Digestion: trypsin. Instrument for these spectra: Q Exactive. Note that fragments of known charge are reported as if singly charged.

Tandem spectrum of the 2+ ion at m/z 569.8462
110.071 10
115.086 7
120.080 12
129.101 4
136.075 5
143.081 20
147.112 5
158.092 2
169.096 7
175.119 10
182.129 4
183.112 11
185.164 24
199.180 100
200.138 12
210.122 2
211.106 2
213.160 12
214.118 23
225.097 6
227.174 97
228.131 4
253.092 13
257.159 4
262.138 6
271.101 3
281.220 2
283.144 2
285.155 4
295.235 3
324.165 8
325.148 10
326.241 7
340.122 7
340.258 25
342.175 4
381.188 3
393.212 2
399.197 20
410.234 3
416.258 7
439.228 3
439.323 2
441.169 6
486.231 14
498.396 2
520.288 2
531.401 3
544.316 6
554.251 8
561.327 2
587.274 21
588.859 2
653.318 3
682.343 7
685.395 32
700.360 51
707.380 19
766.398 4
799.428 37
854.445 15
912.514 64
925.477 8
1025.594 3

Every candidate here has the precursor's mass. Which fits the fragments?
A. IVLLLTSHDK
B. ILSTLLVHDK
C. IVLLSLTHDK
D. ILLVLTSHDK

D, peptide ILLVLTSHDK. Matched b and y ion counts: 10 for A, 6 for B, 8 for C and 12 for D.

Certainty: almost certain, 99%
Fragment matches: 110.071 [imm H], 129.101 [y1-H2O], 147.112 [y1], 185.164 [LV-CO internal], 199.180 [a2], 213.160 [LV internal], 225.097 [SH internal], 227.174 [b2], 253.092 [HD internal], 262.138 [y2], 326.241 [LLV internal], 340.122 [SHD internal], 340.258 [b3], 381.188 [y3-H2O], 399.197 [y3], 439.228 [LTSH internal], 439.323 [b4], 441.169 [TSHD internal], 486.231 [y4], 561.327 [prec-NH3^2], 587.274 [y5], 682.343 [y6-H2O], 700.360 [y6], 799.428 [y7], 912.514 [y8], 1025.594 [y9]